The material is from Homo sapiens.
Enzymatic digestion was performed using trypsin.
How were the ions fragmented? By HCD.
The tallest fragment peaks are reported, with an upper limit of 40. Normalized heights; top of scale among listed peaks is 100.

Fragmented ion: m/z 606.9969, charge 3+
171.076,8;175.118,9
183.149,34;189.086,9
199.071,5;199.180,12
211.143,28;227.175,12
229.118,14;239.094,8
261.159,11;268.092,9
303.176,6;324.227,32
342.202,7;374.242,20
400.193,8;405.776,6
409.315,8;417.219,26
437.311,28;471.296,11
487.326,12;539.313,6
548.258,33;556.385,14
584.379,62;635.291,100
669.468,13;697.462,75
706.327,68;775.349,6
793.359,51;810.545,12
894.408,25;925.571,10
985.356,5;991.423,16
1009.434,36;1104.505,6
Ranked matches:
1. PILLFLIDTSASMNQR	0.99
Elemental formula: C81H135N21O24S
Monoisotopic mass: 1817.9710 Da
Error: -1.1 ppm
Intensity explained: 94%
Backbone bonds with an ion: 14 of 15
Measured neutral mass: 1817.969 Da
Assignments:
171.076 int. TS-18
175.118 y1
183.149 a2
189.086 int. TS
199.180 int. IL-28
211.143 b2
227.175 int. IL
229.118 int. ID
261.159 int. LF
303.176 y2
324.227 b3
342.202 int. LID
374.242 int. LLF
400.193 y3-17
409.315 a4
417.219 y3
437.311 b4
487.326 int. ILLF
548.258 y4
556.385 a5
584.379 b5
635.291 y5
669.468 a6
697.462 b6
706.327 y6
775.349 y7-18
793.359 y7
810.545 b7
894.408 y8
925.571 b8
991.423 y9-18
1009.434 y9
1104.505 y10-18